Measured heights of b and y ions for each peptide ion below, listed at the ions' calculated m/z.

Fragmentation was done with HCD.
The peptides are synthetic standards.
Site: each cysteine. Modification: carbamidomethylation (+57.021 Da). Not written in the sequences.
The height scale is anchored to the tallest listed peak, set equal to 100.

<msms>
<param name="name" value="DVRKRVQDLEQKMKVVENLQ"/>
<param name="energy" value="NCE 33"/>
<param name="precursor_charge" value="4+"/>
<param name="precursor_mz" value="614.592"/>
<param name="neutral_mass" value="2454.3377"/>
<mz>147.08 215.10 260.16 441.77 499.28 499.28 555.82 585.66 618.68 620.34 651.71 684.37 694.72 732.74 748.42 770.43 813.94 877.99 927.52</mz>
<abundance>100 2 17 2 17 17 3 5 11 11 13 12 28 57 7 36 5 4 5</abundance>
<label>"y1" "b2" "y2" "b7++" "b8++" "b12+++" "b9++" "b14+++" "b15+++" "b10++" "b16+++" "b11++" "b17+++" "b18+++" "b12++" "b19+++" "b13++" "b14++" "b15++"</label>
</msms>

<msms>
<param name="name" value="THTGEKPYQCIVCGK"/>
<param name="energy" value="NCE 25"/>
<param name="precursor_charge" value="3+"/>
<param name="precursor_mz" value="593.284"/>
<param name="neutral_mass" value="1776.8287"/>
<mz>147.11 204.13 239.11 340.16 364.16 368.68 376.19 432.71 457.72 463.23 521.75 526.23 562.77 576.32 601.77 626.81 654.32 658.31 691.33 707.84 719.84 736.35 770.37 787.86 816.37 838.90 864.41 914.44 1027.47 1124.52 1252.62</mz>
<abundance>3 7 68 9 10 1 1 1 2 6 1 2 7 3 3 6 2 4 1 2 26 9 100 1 1 1 4 1 1 11 1</abundance>
<label>"y1" "y2" "b2" "b3" "y3" "y6++" "b7++" "y7++" "b8++" "y4" "b9++" "b5" "y9++" "y5" "b10++" "y10++" "b6" "b11++" "y11++" "b12++" "y12++" "y6" "y13++" "b13++" "b14++" "y14++" "y7" "b8" "y8" "y9" "y10"</label>
</msms>

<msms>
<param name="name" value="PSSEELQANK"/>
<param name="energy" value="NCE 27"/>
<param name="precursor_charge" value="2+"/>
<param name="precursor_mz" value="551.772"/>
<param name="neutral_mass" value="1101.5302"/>
<mz>147.11 185.09 261.16 332.19 401.17 460.25 503.25 530.21 573.34 643.29 702.38 771.35 831.42 918.45 1005.48</mz>
<abundance>19 64 28 26 18 16 10 10 28 18 23 24 20 100 98</abundance>
<label>"y1" "b2" "y2" "y3" "b4" "y4" "y9++" "b5" "y5" "b6" "y6" "b7" "y7" "y8" "y9"</label>
</msms>